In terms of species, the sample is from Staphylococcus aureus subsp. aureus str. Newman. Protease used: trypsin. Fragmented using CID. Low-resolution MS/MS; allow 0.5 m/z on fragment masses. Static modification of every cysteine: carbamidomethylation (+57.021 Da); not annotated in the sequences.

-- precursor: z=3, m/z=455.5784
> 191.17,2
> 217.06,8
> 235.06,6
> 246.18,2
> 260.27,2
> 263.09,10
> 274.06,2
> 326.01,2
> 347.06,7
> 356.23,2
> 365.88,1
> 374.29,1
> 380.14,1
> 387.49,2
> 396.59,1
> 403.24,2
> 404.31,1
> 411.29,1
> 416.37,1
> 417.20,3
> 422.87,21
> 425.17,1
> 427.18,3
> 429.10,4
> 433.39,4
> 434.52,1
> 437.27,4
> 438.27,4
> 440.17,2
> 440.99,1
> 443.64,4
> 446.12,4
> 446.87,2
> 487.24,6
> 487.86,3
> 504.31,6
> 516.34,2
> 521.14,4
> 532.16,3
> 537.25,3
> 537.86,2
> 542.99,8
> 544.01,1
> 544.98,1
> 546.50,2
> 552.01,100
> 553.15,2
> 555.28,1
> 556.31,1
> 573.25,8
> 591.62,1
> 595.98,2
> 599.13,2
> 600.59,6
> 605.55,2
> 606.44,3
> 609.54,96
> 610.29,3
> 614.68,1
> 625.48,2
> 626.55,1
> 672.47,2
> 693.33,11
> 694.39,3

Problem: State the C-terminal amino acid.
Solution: That is lysine (K).

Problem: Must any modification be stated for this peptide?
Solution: No.

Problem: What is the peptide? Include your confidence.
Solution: FDEEARIPFIK
Estimated probability: 99%

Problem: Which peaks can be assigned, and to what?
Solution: a2 at 235.06 | y2 at 260.27 | b2 at 263.09 | y6^2 at 387.49 | y7^2 at 422.87 | y4 at 504.31 | b4 at 521.14 | y9^2 at 552.01 | y10^2 at 609.54

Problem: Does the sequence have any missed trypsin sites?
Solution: Yes, 1; the enzyme did not cut after R6.